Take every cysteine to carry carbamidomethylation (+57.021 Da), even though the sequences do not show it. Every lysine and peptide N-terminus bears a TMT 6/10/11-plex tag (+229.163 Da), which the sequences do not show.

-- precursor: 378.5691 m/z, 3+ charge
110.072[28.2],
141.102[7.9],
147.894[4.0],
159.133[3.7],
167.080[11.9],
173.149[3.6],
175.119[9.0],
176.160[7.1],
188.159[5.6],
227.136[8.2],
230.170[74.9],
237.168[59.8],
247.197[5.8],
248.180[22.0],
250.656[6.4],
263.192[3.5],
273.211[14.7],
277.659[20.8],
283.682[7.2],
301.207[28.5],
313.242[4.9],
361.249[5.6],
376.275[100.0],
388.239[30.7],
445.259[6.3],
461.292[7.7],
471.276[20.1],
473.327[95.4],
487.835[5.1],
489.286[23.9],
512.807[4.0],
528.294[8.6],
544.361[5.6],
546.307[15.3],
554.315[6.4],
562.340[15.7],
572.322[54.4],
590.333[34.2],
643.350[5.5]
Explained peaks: y1+ = 376.28 | y2+ = 473.33 | y2++ = 237.17 | y3+ = 544.36 | b1+ = 301.21 | b2+ = 388.24 | b3+ = 489.29 | b4+ = 590.33 | b3-H2O+ = 471.28 | b4-H2O+ = 572.32 | a1+ = 273.21 | a3+ = 461.29 | a4+ = 562.34 | whole tag = 230.17
Sequence: ASTTAPK
Confidence: firm, 99%
PTMs: only the fixed ones
Precursor error: -0.3 ppm
Cleavages seen: 6 of 6
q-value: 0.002
Precursor neutral mass: 1132.685 Da
Residues whose order the peaks leave open: none

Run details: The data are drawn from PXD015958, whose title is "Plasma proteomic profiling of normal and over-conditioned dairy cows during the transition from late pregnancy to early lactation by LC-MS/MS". Origin (species): Bos taurus. The study asks how the plasma proteome of dairy cows changes during the transition from late pregnancy to early lactation, and whether it differs between over-conditioned (high body condition score) and normal cows. Plasma from 5 cows per group at days -49, +7 and +21 relative to calving was measured by TMT 10plex quantitative proteomics, with a pooled internal standard in each plex. Conditions of this sample: strain: Holstein; material: blood plasma. Cleaved with trypsin. The mass spectrometer was Q Exactive Plus.